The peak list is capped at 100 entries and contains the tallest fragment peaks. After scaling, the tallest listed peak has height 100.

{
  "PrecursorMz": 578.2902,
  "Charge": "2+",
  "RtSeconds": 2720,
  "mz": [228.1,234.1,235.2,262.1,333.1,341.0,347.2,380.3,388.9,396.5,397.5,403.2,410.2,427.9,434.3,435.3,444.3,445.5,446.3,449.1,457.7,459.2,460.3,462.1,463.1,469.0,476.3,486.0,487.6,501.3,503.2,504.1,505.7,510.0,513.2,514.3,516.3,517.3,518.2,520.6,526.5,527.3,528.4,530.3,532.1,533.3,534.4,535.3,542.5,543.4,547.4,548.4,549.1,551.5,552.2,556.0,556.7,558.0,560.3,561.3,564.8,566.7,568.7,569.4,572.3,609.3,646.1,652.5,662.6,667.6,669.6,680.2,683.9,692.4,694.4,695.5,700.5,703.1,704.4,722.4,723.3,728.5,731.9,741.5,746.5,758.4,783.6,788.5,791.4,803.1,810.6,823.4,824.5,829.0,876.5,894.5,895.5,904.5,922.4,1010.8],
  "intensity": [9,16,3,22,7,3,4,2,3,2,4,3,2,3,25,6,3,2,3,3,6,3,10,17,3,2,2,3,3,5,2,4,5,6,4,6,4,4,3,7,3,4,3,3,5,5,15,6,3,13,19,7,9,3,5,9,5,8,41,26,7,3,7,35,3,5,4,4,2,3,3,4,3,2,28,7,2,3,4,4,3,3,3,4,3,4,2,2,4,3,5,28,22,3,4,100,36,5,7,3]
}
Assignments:
y3: 347.2
y4: 434.3
y5: 547.4
y6: 694.4
y7: 823.4
y8: 894.5
b2: 262.1
b3: 333.1
b4: 462.1
b5: 609.3
b8: 922.4
b6-H2O: 704.4
b7-H2O: 791.4
y2 or a2: 234.1
precursor-H2O++: 569.4
y4 isotope: 435.3
b4 isotope: 463.1
y5 isotope: 548.4
y6 isotope: 695.5
y8 isotope: 895.5
Sequences that fit:
- SC[+71.0371]AEFLSLSK - possible, 45%
- SC[+71.0371]AEFLSISK - possible, 45%

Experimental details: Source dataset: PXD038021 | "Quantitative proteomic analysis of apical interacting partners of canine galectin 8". organism=Canis lupus familiaris. Sample details: treatment: GST-galectin 8 pull-down; extract: apical biotinylation and two-step affinity purification. The sample was digested using trypsin. Instrument used: LTQ Orbitrap Elite. Fragmentation used: CID. Expect fragment mass errors of up to 0.5 m/z.